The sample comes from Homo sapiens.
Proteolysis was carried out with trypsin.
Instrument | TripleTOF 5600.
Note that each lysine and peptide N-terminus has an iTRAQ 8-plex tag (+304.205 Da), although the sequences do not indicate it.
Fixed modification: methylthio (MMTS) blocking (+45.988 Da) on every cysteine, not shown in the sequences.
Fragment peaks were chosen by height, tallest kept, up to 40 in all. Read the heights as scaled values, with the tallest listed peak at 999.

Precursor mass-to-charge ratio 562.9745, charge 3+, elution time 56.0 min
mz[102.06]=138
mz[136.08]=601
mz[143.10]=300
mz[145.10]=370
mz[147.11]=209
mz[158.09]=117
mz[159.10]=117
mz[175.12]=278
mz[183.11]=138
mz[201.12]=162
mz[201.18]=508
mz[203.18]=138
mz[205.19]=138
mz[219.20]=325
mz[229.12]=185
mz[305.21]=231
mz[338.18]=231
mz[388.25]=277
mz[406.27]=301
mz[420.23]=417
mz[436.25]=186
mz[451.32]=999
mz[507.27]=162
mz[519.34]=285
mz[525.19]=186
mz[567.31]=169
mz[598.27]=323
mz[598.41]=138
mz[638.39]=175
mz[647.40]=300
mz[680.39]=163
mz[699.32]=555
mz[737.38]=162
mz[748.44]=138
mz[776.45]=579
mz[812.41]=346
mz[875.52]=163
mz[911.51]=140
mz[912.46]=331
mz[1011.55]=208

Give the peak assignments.
y1 +R (175.12) | y2 +Y (338.18) | y4 +ME (598.27) | y5 +T (699.32) | y6 +L (812.41) | b1 +T (406.27) | b2 +L (519.34) | b3 +Q (647.40) | b4 +E (776.45) | b5 +V (875.52) | y1-NH3 (158.09) | imm. E (102.06) | imm. Y (136.08)

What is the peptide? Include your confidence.
TLQEVLTMEYR
Chance of being right: 99%

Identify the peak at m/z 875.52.
Ion: b5. m/z: 875.52. Corresponds to the first 5 residues (TLQEV), charge 1+.

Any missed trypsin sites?
No, none.

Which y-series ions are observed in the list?
y1, y2, y4, y5 and y6.

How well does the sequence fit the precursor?
Computed m/z 562.9728, giving +3.1 ppm error.